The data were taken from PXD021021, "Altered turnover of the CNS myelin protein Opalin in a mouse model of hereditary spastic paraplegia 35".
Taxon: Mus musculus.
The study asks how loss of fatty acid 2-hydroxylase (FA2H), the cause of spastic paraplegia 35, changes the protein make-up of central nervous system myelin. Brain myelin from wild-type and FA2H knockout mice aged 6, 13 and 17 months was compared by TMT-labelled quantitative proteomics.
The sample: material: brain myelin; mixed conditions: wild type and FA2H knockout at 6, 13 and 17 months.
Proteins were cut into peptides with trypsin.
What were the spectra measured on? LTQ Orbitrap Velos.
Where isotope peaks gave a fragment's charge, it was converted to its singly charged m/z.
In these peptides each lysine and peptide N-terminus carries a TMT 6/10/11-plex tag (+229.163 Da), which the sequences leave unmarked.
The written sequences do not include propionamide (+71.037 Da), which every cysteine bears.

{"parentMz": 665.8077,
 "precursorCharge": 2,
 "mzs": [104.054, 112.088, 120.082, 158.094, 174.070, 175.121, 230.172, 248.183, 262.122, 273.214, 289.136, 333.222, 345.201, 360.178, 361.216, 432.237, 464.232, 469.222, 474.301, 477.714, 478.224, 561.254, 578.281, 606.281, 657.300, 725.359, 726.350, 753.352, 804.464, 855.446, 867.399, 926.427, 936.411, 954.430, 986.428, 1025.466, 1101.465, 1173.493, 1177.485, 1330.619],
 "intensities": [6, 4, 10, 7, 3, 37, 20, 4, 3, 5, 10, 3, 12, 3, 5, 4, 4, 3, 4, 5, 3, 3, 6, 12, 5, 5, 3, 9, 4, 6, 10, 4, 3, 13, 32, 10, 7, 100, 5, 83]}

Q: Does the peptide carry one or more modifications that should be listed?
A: No modification to report.

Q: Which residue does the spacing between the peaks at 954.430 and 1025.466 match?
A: Delta = 71.036; match: alanine (A) (residue mass 71.037).

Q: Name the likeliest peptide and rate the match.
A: DSCFNSAMR
How sure: confident
Next best: none

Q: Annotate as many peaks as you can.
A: 104.054 (imm. M); 112.088 (imm. R-NH3); 120.082 (imm. F); 158.094 (y(1)-NH3); 175.121 (y(1)); 230.172 (tag ion); 262.122 (int. FN); 289.136 (y(2)-NH3); 345.201 (b(1)); 360.178 (y(3)-NH3); 432.237 (b(2)); 464.232 (y(4)); 561.254 (y(5)-NH3); 578.281 (y(5)); 606.281 (b(3)); 657.300 (prec-NH3++); 725.359 (a(4)); 753.352 (b(4)); 867.399 (b(5)); 926.427 (a(6)); 936.411 (b(6)-H2O); 954.430 (b(6)); 986.428 (y(8)); 1025.466 (b(7)); 1330.619 (prec)

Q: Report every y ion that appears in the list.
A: y1, y4, y5 and y8.

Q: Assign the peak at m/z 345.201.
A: What appears at m/z 345.201 is b(1), namely the first residue (D), charge 1+.